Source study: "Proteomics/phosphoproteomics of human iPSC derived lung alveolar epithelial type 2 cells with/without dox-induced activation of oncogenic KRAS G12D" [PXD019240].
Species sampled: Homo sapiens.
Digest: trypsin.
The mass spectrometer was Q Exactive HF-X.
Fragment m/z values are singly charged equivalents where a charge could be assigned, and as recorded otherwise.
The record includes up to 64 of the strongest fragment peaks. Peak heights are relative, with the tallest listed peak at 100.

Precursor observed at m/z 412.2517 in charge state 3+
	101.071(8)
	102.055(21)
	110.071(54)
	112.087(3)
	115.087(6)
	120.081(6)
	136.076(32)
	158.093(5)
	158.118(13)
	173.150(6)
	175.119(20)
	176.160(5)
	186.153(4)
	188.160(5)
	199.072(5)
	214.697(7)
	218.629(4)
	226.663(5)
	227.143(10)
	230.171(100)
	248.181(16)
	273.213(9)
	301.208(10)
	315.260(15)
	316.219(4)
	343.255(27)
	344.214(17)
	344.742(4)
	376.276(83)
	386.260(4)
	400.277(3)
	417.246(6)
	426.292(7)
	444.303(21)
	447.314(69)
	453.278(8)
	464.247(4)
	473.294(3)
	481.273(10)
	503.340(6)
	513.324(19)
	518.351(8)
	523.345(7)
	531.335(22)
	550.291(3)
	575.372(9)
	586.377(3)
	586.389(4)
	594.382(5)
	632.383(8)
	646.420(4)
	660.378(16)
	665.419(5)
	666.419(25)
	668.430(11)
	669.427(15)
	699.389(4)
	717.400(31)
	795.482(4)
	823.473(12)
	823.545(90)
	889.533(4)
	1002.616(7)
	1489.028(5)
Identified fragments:
376.276 y1
447.314 y2
518.351 y3
575.372 y4
343.255 b1
444.303 b2
531.335 b3
660.378 b4
717.400 b5
426.292 b2-H2O
513.324 b3-H2O
699.389 b5-H2O
315.260 a1
503.340 a3
632.383 a4
102.055 E immonium
230.171 cleaved tag
Proposed sequence: (+229.16)-LTSEGAAK(+229.16) [secure]
Formula: C48[13C]8H97N11[15N]2O17
Share of listed intensity explained: 48%
From protein: Centromere protein V (CENPV, Q7Z7K6)
Position in protein: 127-134
Organism: Homo sapiens
Neutral mass: 1233.733 Da